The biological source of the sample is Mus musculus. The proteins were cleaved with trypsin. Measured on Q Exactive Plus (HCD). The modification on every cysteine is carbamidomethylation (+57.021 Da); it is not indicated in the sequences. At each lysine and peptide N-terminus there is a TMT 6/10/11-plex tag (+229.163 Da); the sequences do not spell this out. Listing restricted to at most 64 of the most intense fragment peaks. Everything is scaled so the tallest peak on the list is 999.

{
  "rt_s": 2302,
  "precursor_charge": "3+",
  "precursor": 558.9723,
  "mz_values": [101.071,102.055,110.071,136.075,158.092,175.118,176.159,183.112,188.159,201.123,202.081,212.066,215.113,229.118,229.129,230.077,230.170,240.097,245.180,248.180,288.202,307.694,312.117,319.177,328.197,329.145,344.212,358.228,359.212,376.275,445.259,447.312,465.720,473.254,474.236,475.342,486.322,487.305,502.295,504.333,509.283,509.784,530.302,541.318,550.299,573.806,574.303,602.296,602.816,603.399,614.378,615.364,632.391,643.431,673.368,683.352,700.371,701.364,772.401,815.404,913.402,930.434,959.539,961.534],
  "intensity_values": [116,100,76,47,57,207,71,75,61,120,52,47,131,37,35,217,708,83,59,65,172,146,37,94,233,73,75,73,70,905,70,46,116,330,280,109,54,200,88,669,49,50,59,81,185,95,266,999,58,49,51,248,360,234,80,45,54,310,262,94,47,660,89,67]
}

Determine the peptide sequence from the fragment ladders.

With a charge of 3+, the precursor at m/z 558.9723 amounts to 1673.895 Da as a neutral molecule.

The y series is read from the C-terminus and starts from water plus a proton (19.018):
y1 376.275: +357.257 = K(+229.16)
y2 504.333: +128.058 = Q
y3 632.391: +128.058 = Q
Gap from the last y ion to MH+: 1042.51 = a gap, left open

b ladder, starting at 1.007 for a proton, read from the N-terminus:
b 344.212: +343.205 = possibly N, or G + G, after taking off the terminal +229.16
b 473.254: +129.042 = E
b 602.296: +129.042 = E
b 701.364: +99.068 = V
b 815.404: +114.040 = N
b 930.434: +115.030 = D

Joining the ladders at b 930.434 and y 632.391: 113.08 = L/I

Result: [343.205 Da]EEVNDLQQK, incomplete where a mass is shown. Any L could be I.

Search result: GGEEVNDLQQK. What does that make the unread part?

Gap 343.205 -> [TMT6plex]-GG (343.206)
Its calculated mass is 1673.899 Da, and the precursor gives 1673.895.

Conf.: 0.99
Identified fragments: 602.296 [b4] | 376.275 [y1] | 230.170 [intact tag] | 504.333 [y2] | 930.434 [b7] | 632.391 [y3] | 473.254 [b3] | 701.364 [b5] | 574.303 [a4] | 615.364 [y3-NH3] | 230.077 [ND internal] | 487.305 [y2-NH3] | 201.123 [EV-CO internal] | 101.071 [imm Q] | 102.055 [imm E] | 815.404 [b6] | 673.368 [a5] | 344.212 [b2] | 329.145 [VND internal] | 445.259 [a3] | 486.322 [y2-H2O] | 202.081 [ND-CO internal] | 614.378 [y3-H2O] | 913.402 [b7-NH3] | 683.352 [b5-H2O] | 229.118 [EV internal]